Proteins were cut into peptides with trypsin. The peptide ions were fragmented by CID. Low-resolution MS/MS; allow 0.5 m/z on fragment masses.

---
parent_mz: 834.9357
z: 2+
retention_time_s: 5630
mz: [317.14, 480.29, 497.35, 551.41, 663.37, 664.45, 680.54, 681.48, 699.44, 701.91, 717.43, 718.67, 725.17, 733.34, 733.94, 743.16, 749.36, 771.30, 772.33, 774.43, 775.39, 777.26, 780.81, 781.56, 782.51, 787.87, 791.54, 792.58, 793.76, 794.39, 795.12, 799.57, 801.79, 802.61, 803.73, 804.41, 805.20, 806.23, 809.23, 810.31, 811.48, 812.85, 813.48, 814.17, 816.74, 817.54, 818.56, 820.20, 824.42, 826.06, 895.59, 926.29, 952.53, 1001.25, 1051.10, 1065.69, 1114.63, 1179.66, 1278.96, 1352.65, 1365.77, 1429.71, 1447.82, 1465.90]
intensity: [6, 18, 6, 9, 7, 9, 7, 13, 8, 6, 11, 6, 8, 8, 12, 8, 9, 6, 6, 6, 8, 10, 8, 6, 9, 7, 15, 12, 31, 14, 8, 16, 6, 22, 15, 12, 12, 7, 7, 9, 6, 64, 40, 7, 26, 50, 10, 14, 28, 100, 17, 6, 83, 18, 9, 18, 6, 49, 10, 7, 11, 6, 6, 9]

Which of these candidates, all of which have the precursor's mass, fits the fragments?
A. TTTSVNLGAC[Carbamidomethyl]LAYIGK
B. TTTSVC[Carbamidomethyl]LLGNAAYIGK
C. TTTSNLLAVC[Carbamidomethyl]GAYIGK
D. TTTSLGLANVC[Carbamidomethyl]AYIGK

Option: A; peptide: TTTSVNLGAC[Carbamidomethyl]LAYIGK. Match counts for b and y ions: 16 for A, 10 for B, 10 for C and 9 for D.

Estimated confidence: 99%
Interpreted peaks: prec-H2O++ at 826.06 | y9 at 952.53 | y11 at 1179.66 | y7 at 824.42 | y10 at 1065.69 | y4 at 480.29 | y8 at 895.59 | y14++ at 733.94 | b7 at 717.43 | y13 at 1365.77 | y6 at 664.45 | y5 at 551.41 | b14 at 1465.90 | b7-H2O at 699.44 | b13 at 1352.65 | y3 at 317.14 | b14-H2O at 1447.82 | b8 at 774.43